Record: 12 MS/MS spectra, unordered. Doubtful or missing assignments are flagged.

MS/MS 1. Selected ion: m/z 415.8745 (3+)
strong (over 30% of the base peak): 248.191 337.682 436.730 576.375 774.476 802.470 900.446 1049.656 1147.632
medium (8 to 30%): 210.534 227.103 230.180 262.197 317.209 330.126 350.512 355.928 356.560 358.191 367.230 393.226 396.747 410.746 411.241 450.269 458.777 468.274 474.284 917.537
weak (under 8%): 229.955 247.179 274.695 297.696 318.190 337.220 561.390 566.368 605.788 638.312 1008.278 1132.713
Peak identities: 248.191 is y2+, 900.446 is b7-H3PO4+, 337.682 is b5-H3PO4++, 230.180 is y2-H2O+, 474.284 is y4+, 262.197 is b2+
Shortlist:
1. R[Label:13C(6)]VS[Phospho]R[Label:13C(6)]T[Phospho]PEPK[Label:2H(4)] - leaning

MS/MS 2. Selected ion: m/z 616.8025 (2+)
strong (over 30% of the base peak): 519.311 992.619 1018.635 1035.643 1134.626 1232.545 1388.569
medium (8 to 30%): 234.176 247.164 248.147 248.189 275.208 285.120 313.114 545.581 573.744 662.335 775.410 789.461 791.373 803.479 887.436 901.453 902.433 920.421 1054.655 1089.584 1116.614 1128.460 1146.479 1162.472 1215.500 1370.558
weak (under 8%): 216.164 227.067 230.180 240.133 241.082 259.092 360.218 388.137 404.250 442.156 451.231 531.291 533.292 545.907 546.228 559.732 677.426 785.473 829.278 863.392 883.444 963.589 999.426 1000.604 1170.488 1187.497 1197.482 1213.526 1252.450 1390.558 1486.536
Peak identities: 248.189 is y2+, 901.453 is y8-H3PO4+, 887.436 is b8-H3PO4+, 234.176 is b2+, 775.410 is y6+, 360.218 is b4-H3PO4+, 451.231 is y8-H3PO4++, 999.426 is y8+, 677.426 is y6-H3PO4+, 230.180 is y2-H2O+, 216.164 is b2-H2O+
Shortlist:
1. TK[Label:2H(4)]GS[Phospho]PR[Label:13C(6)]TS[Phospho]PK[Label:2H(4)] - tentative
2. TK[Label:2H(4)]GS[Phospho]PR[Label:13C(6)]T[Phospho]SPK[Label:2H(4)] - doubtful
Too few site-determining ions to place the modification firmly.

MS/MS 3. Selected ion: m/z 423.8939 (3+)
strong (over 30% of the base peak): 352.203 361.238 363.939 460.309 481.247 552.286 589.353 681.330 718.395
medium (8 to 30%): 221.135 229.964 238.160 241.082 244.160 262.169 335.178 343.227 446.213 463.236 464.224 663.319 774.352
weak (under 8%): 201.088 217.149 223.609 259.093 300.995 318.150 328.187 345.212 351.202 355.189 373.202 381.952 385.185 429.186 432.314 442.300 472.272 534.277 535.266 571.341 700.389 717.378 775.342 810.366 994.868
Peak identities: 481.247 is y4+, 352.203 is y3+, 552.286 is y5+, 460.309 is b4+, 718.395 is b6+, 589.353 is b5+, 361.238 is b3+, 681.330 is y6+, 463.236 is y4-H2O+, 238.160 is y2+, 335.178 is y3-NH3+, 262.169 is b2+, 663.319 is y6-H2O+, 244.160 is b2-H2O+, 343.227 is b3-H2O+, 446.213 is y8-H2O++, 241.082 is int. EE-H2O, 464.224 is y4-NH3+, 221.135 is y2-NH3+, 259.093 is int. EE, 432.314 is a4+, 810.366 is y7+, 700.389 is b6-H2O+, 201.088 is int. EA, 534.277 is y5-H2O+, 571.341 is b5-H2O+, 442.300 is b4-H2O+, 535.266 is y5-NH3+, 328.187 is int. EVV
Shortlist:
1. K[Label:2H(4)]EVVEEAENGR[Label:13C(6)] - confident

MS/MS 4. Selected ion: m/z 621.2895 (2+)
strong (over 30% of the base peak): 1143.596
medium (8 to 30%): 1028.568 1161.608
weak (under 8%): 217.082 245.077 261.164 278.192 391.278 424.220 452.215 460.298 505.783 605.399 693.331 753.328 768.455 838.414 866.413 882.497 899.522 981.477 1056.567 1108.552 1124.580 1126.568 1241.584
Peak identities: 1028.568 is y8-H3PO4+, 866.413 is b7-H3PO4+, 278.192 is y2+, 899.522 is y7-H3PO4+, 753.328 is b6-H3PO4+, 261.164 is y2-NH3+, 1108.552 is y8-H2O+, 245.077 is b2+, 217.082 is a2+, 391.278 is y3+, 460.298 is y4-H3PO4+
Shortlist:
1. DENYR[Label:13C(6)]S[Phospho]LPR[Label:13C(6)] - confident

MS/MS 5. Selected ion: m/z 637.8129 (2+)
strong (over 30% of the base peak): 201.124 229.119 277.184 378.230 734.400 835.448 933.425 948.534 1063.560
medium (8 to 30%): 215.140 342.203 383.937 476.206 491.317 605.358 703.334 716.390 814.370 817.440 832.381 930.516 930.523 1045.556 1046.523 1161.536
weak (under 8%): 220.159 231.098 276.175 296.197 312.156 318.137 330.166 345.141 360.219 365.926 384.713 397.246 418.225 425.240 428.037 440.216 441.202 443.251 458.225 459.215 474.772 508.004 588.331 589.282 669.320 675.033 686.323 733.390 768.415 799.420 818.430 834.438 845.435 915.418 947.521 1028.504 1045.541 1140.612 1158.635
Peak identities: 835.448 is y8-H3PO4+, 948.534 is y9-H3PO4+, 1063.560 is y10-H3PO4+, 229.119 is b2+, 734.400 is y7-H3PO4+, 201.124 is a2+, 378.230 is y4-H3PO4+, 933.425 is y8+, 277.184 is y3-H3PO4+, 605.358 is y6-H3PO4+, 703.334 is y6+, 1161.536 is y10+, 215.140 is int. LT, 814.370 is y7-H2O+, 491.317 is y5-H3PO4+, 476.206 is y4+, 342.203 is b3+, 832.381 is y7+, 425.240 is b4-H2O+, 799.420 is b7+, 312.156 is int. DLT-H2O, 220.159 is y2-H3PO4+, 474.772 is y9-H3PO4++, 1028.504 is y9-H2O+, 443.251 is b4+, 231.098 is int. TE, 458.225 is int. LTEN, 330.166 is int. DLT, 915.418 is y8-H2O+, 345.141 is int. TEN, 318.137 is y2+, 418.225 is y8-H3PO4++
Shortlist:
1. LDLTENLTGS[Phospho]K[Label:2H(4)] - confident

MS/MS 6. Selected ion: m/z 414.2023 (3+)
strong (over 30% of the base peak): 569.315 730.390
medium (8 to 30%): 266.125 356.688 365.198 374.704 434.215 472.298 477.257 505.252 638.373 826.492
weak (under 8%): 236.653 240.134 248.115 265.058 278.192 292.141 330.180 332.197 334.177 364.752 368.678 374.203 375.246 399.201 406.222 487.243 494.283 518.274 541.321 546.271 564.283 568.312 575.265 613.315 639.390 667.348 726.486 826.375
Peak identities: 472.298 is y4+, 434.215 is b5+, 638.373 is y6-H3PO4+, 505.252 is b6+, 266.125 is b3+, 477.257 is a6+, 375.246 is y3+, 248.115 is b3-H2O+, 368.678 is y6++, 541.321 is y5-H3PO4+, 236.653 is y4++, 278.192 is y2+, 487.243 is b6-H2O+, 406.222 is a5+, 240.134 is int. APA
Shortlist:
1. HGAPAAPS[Phospho]PPPR[Label:13C(6)] - confident

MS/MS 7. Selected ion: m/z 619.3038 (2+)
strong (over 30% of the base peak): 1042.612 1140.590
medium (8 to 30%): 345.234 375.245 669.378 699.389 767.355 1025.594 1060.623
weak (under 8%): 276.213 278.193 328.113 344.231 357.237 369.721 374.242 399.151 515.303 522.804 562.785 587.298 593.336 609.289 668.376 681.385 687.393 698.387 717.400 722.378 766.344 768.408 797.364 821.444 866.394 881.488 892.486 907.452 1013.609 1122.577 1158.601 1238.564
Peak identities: 722.378 is y5+, 892.486 is y7+, 328.113 is b3-H2O+, 821.444 is y6+, 399.151 is b4-H2O+, 593.336 is y4+
Shortlist:
1. ESEAVEWQQK[Label:2H(4)] - fairly confident

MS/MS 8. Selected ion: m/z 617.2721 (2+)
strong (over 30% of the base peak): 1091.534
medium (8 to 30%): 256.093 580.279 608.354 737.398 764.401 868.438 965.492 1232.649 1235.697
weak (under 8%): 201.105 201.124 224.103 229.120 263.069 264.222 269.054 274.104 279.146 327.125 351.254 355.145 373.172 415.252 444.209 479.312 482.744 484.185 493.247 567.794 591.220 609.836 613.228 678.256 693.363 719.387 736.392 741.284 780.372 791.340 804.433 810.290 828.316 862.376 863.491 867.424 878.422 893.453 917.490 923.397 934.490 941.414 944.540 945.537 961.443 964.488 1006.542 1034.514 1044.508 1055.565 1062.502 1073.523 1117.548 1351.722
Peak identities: 868.438 is y7+, 965.492 is y8+, 737.398 is y6+, 608.354 is y5+, 269.054 is b2+, 719.387 is y6-H2O+, 351.254 is y3+, 1034.514 is y9-H3PO4+, 479.312 is y4+, 264.222 is y2+
Shortlist:
1. TS[Phospho]PMEEQSLK[Label:2H(4)] - leaning
2. T[Phospho]SPMEEQSLK[Label:2H(4)] - doubtful
Too few site-determining ions to place the modification firmly.

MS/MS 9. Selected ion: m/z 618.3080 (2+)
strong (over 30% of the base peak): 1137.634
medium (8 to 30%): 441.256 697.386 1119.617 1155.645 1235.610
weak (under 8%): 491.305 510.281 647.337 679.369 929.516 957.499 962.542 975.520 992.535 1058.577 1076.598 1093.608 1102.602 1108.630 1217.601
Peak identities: 697.386 is b7-H3PO4+, 1235.610 is parent+, 441.256 is y3+, 647.337 is y5-H3PO4+, 491.305 is b5+, 510.281 is y4-H3PO4+, 957.499 is b9-H3PO4+
Shortlist:
1. GTLGR[Label:13C(6)]HS[Phospho]PYR[Label:13C(6)] - fairly confident

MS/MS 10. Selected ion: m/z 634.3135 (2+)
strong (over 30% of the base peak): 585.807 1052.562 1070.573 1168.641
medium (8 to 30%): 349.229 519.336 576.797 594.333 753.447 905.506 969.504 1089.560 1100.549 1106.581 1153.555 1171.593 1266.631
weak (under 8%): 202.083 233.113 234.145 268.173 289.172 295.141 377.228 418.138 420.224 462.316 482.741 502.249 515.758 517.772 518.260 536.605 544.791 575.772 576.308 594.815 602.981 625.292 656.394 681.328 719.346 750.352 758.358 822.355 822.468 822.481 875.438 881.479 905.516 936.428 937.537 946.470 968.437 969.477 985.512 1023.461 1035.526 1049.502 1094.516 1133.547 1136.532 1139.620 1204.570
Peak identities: 1052.562 is b11-H3PO4+, 575.772 is b11++, 518.260 is b10++, 289.172 is b3-H3PO4+, 881.479 is y9+, 937.537 is b10-H3PO4+, 946.470 is b9-H2O+, 482.741 is b9++, 233.113 is y2+
Shortlist:
1. R[Label:13C(6)]GS[Phospho]VR[Label:13C(6)]GTSAADV - leaning

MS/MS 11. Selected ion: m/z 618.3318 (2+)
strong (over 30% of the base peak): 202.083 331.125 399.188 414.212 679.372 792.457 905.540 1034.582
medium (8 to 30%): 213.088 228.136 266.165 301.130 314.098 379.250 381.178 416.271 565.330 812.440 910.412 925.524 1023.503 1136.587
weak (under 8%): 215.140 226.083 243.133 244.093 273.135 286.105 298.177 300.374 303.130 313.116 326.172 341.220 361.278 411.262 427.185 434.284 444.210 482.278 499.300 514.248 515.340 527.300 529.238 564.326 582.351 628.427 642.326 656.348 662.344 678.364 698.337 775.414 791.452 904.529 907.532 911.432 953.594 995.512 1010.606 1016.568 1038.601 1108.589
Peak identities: -
Shortlist: no reliable match

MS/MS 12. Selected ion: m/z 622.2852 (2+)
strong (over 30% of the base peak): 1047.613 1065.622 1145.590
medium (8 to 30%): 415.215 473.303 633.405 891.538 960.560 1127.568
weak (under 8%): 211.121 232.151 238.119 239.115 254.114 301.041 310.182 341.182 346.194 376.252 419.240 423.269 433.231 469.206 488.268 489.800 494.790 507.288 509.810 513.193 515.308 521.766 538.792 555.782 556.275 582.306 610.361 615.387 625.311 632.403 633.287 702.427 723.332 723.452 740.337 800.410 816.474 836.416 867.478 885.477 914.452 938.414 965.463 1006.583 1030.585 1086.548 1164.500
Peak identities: 633.405 is y5+, 513.193 is b4-H3PO4+, 346.194 is b3-H3PO4+, 816.474 is y7-H3PO4+, 310.182 is y2+, 702.427 is y6-H3PO4+, 489.800 is y8-H3PO4++, 423.269 is y3+, 965.463 is b8-H3PO4+, 836.416 is b7-H3PO4+, 615.387 is y5-H2O+, 723.332 is b6-H3PO4+, 800.410 is y6+, 538.792 is y8++, 232.151 is b2-H3PO4+, 914.452 is y7+
Shortlist:
1. S[Phospho]R[Label:13C(6)]NS[Phospho]PLLER[Label:13C(6)] - confident

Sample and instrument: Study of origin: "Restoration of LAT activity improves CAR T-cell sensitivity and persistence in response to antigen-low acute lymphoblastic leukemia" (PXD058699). Species sampled: Homo sapiens. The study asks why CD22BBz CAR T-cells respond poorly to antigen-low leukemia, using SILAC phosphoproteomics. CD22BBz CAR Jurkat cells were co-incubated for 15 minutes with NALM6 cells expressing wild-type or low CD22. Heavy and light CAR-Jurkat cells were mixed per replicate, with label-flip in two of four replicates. enzyme=trypsin. Spectra from Q Exactive HF-X. Fragments with a clear isotope pattern were recalculated as singly charged ions.